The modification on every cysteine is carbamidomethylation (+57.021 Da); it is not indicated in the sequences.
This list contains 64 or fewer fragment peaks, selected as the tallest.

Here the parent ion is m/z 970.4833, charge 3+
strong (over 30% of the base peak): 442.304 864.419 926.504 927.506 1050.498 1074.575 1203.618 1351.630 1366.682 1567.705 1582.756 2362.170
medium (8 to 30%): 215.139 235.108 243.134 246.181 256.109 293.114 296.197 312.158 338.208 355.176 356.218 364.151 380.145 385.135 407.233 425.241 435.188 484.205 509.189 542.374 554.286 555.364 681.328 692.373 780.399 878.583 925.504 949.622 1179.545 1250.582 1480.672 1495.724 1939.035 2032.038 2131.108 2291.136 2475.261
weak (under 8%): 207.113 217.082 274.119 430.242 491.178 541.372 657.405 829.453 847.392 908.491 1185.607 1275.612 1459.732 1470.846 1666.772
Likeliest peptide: YAEALACVTDDETGPEHTAPLLPALVR (fairly confident, 90%)
Modifications: only the fixed ones; Chemical formula: C127H201N33O43S; Theoretical neutral mass: 2908.4277 Da; Matched intensity: 15%; Protein match: DUF5107 domain-containing protein (SRIMR7_07075, A0ABY3YV89); Location: 533-559; Organism: Streptomyces rimosus; Observed mass: 2908.428 Da
Fragment assignments: 555.364 y5 | 878.583 y8 | 949.622 y9 | 1470.846 y14 | 908.491 y17++ | 2032.038 y19 | 2131.108 y20 | 2291.136 y21 | 2362.170 y22 | 2475.261 y23 | 235.108 b2 | 364.151 b3 | 435.188 b4 | 207.113 a2

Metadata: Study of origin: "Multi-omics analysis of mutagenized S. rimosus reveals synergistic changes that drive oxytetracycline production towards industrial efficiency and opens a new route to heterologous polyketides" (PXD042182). Sample species: Streptomyces rimosus subsp. rimosus. Recorded for this sample: material: cells. Digestion of the proteins employed trypsin. The spectra were recorded on Q Exactive HF. Fragment m/z values are singly charged equivalents where a charge could be assigned, and as recorded otherwise.